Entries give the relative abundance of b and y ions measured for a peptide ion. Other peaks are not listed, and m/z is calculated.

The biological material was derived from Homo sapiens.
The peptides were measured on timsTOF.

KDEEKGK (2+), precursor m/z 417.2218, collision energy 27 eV
705.341 (int. 100) y(6)
687.331 (int. 34) b(6)
590.314 (int. 69) y(5)
461.272 (int. 60) y(4)
373.172 (int. 82) b(3)
332.229 (int. 92) y(3)

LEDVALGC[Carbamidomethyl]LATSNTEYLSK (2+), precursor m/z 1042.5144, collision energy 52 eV
1042.524 (int. 57) b(10)
1042.505 (int. 37) y(9)
858.403 (int. 9) b(8)
854.425 (int. 67) y(7)
740.383 (int. 25) y(6)
698.372 (int. 81) b(7)
639.335 (int. 100) y(5)
528.266 (int. 62) b(5)
510.292 (int. 83) y(4)
457.229 (int. 68) b(4)
358.161 (int. 38) b(3)

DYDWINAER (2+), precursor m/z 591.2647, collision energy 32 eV
903.432 (int. 41) y(7)
788.405 (int. 71) y(6)
602.326 (int. 90) y(5)
580.204 (int. 31) b(4)
489.242 (int. 100) y(4)
394.124 (int. 72) b(3)
375.199 (int. 60) y(3)
279.098 (int. 7) b(2)

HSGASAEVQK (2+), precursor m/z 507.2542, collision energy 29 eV
876.442 (int. 45) y(9)
789.410 (int. 42) y(8)
739.337 (int. 47) b(8)
661.352 (int. 7) y(6)
640.269 (int. 49) b(7)
374.240 (int. 100) y(3)
275.171 (int. 29) y(2)

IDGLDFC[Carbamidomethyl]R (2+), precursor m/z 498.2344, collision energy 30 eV
882.377 (int. 85) y(7)
767.350 (int. 64) y(6)
661.319 (int. 27) b(6)
597.245 (int. 71) y(4)
482.218 (int. 63) y(3)
286.140 (int. 100) b(3)

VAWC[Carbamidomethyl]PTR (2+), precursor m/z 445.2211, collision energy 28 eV
790.366 (int. 89) y(6)
719.329 (int. 81) y(5)
533.250 (int. 100) y(4)
373.219 (int. 89) y(3)
357.192 (int. 76) b(3)

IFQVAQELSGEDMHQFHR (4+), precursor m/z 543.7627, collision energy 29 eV
1156.495 (int. 14) y(9)
1099.474 (int. 15) y(8)
970.431 (int. 45) y(7)
855.404 (int. 33) y(6)
816.425 (int. 6) b(7)
807.360 (int. 20) y(13)²⁺
743.331 (int. 20) y(12)²⁺
724.364 (int. 34) y(5)
687.382 (int. 24) b(6)
678.809 (int. 29) y(11)²⁺
622.267 (int. 100) y(10)²⁺
587.305 (int. 52) y(4)
578.751 (int. 48) y(9)²⁺
559.324 (int. 27) b(5)
488.287 (int. 13) b(4)
485.719 (int. 19) y(7)²⁺
459.246 (int. 27) y(3)
428.206 (int. 37) y(6)²⁺
389.218 (int. 13) b(3)
312.178 (int. 78) y(2)
261.160 (int. 16) b(2)